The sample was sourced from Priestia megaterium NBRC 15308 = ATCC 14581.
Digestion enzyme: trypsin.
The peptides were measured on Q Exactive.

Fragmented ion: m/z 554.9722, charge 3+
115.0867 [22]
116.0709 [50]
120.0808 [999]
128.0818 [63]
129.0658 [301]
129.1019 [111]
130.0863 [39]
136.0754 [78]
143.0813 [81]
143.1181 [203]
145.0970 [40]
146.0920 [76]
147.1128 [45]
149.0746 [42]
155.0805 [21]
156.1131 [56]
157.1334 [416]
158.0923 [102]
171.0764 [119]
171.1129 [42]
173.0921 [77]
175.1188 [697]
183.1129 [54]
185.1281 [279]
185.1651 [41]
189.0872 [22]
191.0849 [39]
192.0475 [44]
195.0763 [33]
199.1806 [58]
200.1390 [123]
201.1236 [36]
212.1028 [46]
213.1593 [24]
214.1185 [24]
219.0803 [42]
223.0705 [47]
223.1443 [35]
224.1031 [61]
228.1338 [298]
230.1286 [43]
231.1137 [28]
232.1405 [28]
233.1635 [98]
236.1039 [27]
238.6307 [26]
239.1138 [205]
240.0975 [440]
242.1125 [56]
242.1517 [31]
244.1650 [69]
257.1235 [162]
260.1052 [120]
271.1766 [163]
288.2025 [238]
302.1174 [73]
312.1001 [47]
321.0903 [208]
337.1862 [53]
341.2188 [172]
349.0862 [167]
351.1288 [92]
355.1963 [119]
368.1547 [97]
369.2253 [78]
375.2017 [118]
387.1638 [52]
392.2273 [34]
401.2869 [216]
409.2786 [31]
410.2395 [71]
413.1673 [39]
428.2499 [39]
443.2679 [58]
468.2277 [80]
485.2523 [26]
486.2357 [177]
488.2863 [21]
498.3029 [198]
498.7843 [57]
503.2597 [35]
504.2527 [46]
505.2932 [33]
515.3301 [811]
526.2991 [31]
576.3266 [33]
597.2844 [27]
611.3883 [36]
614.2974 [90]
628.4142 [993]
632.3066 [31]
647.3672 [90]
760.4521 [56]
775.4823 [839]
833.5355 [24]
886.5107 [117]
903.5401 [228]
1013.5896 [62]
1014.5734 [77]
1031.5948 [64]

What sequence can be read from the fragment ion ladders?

The uncharged mass of the precursor at m/z 554.9722 (3+) is 1661.895 Da.

We read the y series from the C-terminus, starting from water plus a proton (19.018):
y1 175.1188: +156.1010 = R
y2 288.2025: +113.0837 = L/I
y3 401.2869: +113.0844 = L/I
y4 515.3301: +114.0432 = N
y5 628.4142: +113.0841 = L/I
y6 775.4823: +147.0681 = F
y7 903.5401: +128.0578 = Q
y8 1031.5948: +128.0547 = Q
End of the y ladder to MH+: 631.31 = an open gap

The b series is read from the N-terminus and starts from a proton (1.007):
b2 185.1281: +184.1208 = tentatively A + L/I, order unknown
b ion 504.2527: +319.1246 = an open gap
b ion 632.3066: +128.0539 = Q

So far the sequence reads (184.1208 Da)(319.1246 Da)QQQFLNLLR, with masses in place of the unread parts. Each L may be isoleucine.

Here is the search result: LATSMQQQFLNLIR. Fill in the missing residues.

The gap of 184.1208 is LA, calculated 184.121.
The gap of 319.1246 is TSM, calculated 319.120.
Its calculated mass is 1661.892 Da, and the precursor gives 1661.895.

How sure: high, 99%
Peak annotations:
m/z 120.0808: imm F
m/z 628.4142: y5
m/z 775.4823: y6
m/z 515.3301: y4
m/z 175.1188: y1
m/z 157.1334: a2
m/z 228.1338: int LN
m/z 185.1281: b2
m/z 288.2025: y2
m/z 903.5401: y7
m/z 401.2869: y3
m/z 498.3029: y4-NH3
m/z 486.2357: b5-H2O
m/z 341.2188: int LNL
m/z 271.1766: y2-NH3
m/z 257.1235: int QQ
m/z 200.1390: int LN-CO
m/z 260.1052: int MQ
m/z 355.1963: b4-H2O
m/z 171.0764: int TS-H2O
m/z 375.2017: int FLN
m/z 886.5107: y7-NH3
m/z 158.0923: y1-NH3
m/z 614.2974: b6-H2O
m/z 173.0921: int AT
m/z 1014.5734: y8-NH3
m/z 1031.5948: y8
m/z 504.2527: b5
m/z 219.0803: int SM
m/z 145.0970: int AT-CO
m/z 191.0849: int SM-CO
m/z 611.3883: y5-NH3
m/z 503.2597: int QFLN
m/z 632.3066: b6
m/z 189.0872: int TS
m/z 488.2863: int FLNL
m/z 155.0805: int AT-H2O